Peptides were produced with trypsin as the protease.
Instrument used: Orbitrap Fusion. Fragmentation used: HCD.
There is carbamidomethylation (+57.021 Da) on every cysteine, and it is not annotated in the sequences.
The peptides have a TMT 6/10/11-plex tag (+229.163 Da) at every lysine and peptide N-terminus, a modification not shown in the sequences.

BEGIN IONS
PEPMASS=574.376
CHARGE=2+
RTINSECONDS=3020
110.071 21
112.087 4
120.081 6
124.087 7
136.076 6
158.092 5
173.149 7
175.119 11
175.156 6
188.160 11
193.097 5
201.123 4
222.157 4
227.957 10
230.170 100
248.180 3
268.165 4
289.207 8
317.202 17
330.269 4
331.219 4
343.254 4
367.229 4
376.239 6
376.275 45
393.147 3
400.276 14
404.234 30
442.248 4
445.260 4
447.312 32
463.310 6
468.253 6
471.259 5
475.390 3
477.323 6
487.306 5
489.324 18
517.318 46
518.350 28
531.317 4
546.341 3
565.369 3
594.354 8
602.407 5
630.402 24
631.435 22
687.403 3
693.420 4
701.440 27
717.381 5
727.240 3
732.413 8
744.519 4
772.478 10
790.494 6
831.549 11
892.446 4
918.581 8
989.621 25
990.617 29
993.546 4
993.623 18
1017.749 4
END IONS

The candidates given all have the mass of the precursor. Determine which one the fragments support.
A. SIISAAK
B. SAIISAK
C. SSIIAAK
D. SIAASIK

(C)

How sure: 0.99
Assignments: y1 376.28 | y2 447.31 | y3 518.35 | y4 631.44 | y5 744.52 | y6 831.55 | b1 317.20 | b2 404.23 | b3 517.32 | b4 630.40 | b5 701.44 | b6 772.48 | a1 289.21 | a2 376.24 | a3 489.32 | a4 602.41 | precursor-H2O^2 565.37 | internal SI 201.12 | tag ion 230.17